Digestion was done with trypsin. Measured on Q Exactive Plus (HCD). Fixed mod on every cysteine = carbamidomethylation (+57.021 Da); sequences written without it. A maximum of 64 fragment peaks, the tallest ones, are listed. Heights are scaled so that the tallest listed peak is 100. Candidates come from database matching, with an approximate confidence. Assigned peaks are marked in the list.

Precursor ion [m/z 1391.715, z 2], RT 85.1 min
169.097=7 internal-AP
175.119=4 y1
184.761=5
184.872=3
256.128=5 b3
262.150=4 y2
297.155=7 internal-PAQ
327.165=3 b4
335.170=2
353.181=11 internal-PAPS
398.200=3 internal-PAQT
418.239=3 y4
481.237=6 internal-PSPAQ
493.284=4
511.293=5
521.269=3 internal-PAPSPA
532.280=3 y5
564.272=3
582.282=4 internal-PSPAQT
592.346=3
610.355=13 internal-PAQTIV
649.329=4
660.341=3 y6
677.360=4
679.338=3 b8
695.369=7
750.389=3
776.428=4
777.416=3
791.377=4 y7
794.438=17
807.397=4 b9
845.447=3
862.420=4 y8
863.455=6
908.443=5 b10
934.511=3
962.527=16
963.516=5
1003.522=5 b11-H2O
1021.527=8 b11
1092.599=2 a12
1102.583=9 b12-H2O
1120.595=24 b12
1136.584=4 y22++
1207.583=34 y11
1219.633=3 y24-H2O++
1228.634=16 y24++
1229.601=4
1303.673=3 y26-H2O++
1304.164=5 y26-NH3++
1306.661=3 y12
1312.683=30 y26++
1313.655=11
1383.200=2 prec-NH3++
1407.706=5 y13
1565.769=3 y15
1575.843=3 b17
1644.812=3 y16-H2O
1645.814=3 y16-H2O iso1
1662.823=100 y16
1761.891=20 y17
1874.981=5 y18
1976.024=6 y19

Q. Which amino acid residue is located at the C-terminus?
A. Arginine (R)

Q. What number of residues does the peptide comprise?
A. 28 amino acid residues.

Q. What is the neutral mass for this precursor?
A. 2781.415 Da = 2 × (m/z − 1.00728).

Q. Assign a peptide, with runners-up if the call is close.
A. SAPAPSPAQTIVPGTTVPFTAMQNGVSR
Match confidence: 0.99

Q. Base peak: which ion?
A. The ion at m/z 1662.823 is y16, corresponding to the last 16 residues (PGTTVPFTAMQNGVSR), charge 1+.

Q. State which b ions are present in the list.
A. b3, b4, b8, b9, b10, b11, b12 and b17.

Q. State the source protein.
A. Dihydrolipoamide acetyltransferase component of pyruvate dehydrogenase complex (AXG93_2190s1000, A0A176WGC8), residues 280 to 307; number of other genes with the same peptide: 1.